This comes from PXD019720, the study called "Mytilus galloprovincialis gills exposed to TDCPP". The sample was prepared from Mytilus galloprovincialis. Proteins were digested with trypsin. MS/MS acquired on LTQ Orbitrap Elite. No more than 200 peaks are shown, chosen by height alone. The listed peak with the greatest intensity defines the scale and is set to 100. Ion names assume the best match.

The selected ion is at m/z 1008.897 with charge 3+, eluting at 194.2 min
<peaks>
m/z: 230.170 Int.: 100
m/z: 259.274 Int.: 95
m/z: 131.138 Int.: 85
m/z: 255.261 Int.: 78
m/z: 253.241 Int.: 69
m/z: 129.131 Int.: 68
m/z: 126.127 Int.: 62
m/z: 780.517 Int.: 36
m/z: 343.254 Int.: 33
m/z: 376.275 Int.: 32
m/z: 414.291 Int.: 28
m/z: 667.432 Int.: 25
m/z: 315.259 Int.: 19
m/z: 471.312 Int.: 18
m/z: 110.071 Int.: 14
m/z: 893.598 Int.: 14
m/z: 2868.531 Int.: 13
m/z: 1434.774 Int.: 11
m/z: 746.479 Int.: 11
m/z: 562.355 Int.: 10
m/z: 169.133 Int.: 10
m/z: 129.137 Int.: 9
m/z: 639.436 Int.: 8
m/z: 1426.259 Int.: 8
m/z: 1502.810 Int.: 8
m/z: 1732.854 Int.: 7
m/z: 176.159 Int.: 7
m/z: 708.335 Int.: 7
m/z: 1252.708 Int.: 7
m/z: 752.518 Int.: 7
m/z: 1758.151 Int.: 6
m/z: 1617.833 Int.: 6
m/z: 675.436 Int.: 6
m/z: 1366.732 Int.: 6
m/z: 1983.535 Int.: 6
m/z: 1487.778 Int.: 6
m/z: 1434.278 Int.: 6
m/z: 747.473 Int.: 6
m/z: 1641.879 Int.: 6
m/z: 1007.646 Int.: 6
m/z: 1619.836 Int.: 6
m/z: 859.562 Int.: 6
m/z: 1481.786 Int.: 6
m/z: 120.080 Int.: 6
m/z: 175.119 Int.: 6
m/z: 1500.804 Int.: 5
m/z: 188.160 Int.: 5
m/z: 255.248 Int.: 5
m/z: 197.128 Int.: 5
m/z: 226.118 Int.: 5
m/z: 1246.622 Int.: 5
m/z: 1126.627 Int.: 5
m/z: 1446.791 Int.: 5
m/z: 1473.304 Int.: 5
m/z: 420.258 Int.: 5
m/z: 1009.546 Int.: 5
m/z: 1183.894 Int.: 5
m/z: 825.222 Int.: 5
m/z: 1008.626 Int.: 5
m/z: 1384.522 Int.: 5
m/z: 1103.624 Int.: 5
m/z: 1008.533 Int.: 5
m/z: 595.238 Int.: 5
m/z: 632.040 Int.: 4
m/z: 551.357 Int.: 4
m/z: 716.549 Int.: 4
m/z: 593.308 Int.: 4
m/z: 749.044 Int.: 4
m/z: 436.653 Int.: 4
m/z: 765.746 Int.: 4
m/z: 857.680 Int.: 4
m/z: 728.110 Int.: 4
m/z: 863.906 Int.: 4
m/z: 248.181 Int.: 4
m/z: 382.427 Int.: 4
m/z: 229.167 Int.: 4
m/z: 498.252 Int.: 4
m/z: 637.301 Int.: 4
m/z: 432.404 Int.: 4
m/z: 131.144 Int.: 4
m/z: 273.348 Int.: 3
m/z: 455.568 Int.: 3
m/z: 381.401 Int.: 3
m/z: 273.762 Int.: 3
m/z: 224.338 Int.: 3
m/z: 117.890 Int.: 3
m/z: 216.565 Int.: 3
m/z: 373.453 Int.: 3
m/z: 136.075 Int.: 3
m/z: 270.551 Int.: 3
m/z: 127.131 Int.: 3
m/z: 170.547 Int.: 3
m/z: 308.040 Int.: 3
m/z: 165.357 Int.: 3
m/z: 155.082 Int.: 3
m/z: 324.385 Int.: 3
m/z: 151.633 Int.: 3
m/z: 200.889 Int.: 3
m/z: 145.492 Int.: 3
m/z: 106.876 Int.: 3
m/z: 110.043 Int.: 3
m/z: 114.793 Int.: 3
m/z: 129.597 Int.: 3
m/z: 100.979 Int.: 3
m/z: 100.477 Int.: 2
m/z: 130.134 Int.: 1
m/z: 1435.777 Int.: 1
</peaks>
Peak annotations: 376.28 y1 +K[TMT6plex]; 562.36 y2 +W; 675.44 y3 +L; 746.48 y4 +A; 859.56 y5 +I; 1103.62 y7 +DE; 343.25 b1 +[TMT6plex]-L; 414.29 b2 +A; 471.31 b3 +G; 667.43 b5 +PV; 780.52 b6 +L; 893.60 b7 +L; 1366.73 b11; 315.26 a1; 639.44 a5; 752.52 a6; 226.12 internal-AGP; 230.17 cleaved tag; 126.13 reporter; 127.13 reporter; 129.13 reporter; 129.14 reporter; 130.13 reporter; 131.14 reporter; 131.14 reporter
Sequence: [TMT6plex]-LAGPVLLNEDDQALSRDEIALWK[TMT6plex]
Estimated probability: 99%
Other possibilities: none close
Theoretical neutral mass: 3023.6697 Da; Share of listed intensity explained: 49%; Bond coverage: 13 of 22; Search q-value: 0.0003; Taxon: Mytilus galloprovincialis; Neutral mass: 3023.669 Da